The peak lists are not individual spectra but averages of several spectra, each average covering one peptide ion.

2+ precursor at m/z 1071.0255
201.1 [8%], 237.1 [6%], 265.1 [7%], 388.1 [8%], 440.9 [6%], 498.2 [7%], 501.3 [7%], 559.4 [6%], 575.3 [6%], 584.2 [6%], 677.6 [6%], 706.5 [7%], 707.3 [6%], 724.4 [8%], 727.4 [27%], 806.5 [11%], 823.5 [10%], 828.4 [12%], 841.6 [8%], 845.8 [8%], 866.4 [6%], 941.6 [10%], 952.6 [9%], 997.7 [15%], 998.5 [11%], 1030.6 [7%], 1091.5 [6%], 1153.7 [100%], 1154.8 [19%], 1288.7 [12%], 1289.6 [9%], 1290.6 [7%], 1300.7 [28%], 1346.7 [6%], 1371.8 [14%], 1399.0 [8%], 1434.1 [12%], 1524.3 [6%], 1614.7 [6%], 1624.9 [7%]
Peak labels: {"237.1": "a2", "265.1": "b2", "388.1": "y4", "501.3": "y5", "727.4": "y7", "828.4": "y8", "941.6": "y9", "1153.7": "y11", "1154.8": "y11 13C", "1300.7": "y12", "1371.8": "y13", "1614.7": "y15"}
Likeliest peptide: TYFDNEAFPDLTPELGALK
Assignment confidence: firm
Also possible: none close
Matched intensity: 52% | Backbone bonds with an ion: 10 of 18

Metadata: Sample origin: Escherichia coli. Method used for fragmentation: HCD. Fragment m/z values are accurate only to about 0.5.